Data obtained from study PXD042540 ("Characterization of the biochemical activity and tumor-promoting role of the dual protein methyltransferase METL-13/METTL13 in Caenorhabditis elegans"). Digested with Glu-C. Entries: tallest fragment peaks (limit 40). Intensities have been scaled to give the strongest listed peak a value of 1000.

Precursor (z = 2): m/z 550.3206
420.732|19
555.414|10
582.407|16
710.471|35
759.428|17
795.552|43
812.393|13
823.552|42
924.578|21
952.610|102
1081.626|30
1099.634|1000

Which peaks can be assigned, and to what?
952.610 is b8 | 823.552 is b7 | 710.471 is b6 | 759.428 is y6 | 582.407 is b5

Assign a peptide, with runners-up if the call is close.
LARKIQIEE, probability 99%

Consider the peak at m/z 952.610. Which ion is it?
The annotation at m/z 952.610 is b8, which stands for the first 8 residues (LARKIQIE), charge 1+.

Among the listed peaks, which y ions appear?
y6.